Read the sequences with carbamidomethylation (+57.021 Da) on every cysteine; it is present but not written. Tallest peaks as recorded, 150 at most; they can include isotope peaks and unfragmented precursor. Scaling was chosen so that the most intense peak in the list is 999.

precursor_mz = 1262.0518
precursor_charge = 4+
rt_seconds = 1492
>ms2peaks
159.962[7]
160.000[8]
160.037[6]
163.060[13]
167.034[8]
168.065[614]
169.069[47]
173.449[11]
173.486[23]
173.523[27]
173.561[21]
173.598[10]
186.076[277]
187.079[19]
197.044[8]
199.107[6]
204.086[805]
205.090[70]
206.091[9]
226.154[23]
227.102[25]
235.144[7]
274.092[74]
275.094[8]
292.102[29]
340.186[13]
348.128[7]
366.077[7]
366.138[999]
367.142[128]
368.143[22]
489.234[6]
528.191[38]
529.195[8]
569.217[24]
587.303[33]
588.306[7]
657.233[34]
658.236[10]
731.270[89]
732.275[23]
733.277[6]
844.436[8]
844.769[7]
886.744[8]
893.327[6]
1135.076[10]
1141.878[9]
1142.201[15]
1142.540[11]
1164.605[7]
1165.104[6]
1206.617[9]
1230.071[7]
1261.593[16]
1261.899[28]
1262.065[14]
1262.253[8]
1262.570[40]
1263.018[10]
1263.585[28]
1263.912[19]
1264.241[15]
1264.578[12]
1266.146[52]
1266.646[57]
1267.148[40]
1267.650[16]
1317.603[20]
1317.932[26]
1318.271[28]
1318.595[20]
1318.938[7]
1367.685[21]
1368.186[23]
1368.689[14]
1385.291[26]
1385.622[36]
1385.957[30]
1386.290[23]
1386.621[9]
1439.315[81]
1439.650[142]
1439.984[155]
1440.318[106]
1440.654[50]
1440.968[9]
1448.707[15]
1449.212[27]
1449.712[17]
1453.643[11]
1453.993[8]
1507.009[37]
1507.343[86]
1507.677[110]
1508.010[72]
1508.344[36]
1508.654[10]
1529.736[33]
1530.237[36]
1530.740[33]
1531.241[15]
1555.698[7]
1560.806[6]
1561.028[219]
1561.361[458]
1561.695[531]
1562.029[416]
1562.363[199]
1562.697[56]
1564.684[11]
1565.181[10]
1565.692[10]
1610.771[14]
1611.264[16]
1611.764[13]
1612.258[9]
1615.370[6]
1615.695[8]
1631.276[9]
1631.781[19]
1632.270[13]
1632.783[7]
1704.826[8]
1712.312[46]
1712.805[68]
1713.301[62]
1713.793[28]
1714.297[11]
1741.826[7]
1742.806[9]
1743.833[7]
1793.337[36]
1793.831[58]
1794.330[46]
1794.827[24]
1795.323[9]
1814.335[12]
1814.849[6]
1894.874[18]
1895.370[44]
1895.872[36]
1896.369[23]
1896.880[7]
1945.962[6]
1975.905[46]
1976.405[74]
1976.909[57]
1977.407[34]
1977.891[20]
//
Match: not identified
Measured neutral mass: 5044.178 Da

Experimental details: For digestion, trypsin was used. How were the ions fragmented? By HCD.